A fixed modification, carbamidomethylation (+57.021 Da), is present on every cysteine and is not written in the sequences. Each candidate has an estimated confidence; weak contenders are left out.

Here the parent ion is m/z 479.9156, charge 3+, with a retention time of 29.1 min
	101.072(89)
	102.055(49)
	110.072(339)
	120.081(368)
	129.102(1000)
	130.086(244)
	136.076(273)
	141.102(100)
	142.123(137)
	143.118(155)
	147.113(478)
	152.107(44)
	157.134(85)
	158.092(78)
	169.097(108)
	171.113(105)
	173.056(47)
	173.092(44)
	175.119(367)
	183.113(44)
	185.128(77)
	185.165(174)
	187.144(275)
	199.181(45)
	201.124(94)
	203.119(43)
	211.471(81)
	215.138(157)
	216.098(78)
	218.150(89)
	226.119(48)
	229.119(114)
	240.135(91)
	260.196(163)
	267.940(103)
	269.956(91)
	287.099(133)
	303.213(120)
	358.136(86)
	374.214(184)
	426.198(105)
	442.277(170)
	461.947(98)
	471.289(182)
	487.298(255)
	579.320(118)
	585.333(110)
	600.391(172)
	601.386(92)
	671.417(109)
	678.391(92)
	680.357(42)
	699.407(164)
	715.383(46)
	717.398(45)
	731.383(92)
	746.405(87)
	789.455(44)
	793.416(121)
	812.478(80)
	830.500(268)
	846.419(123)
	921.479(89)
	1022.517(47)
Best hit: LTNSTQDVFEKR
Match probability: 0.99
Mods: none; Molecular formula: C61H100N18O22; Theoretical neutral mass: 1436.7260 Da; Precursor error: -0.7 ppm; Backbone bonds with an ion: 8 of 11
Fragment annotation:
101.07  immonium Q
102.06  immonium E
120.08  immonium F
158.09  y1-NH3
175.12  y1
187.14  a2
215.14  b2
303.21  y2
579.32  y4
678.39  y5
793.42  y6
921.48  y7
1022.52  y8

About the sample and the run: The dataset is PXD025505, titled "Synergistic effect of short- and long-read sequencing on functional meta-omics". Sample conditions: organism: human gut metagenome; material: feces; clinical group: healthy; extract: protein fraction from sequential DNA/RNA/protein extraction, in-gel tryptic digest. Cleaved with trypsin. Instrument: Q Exactive HF.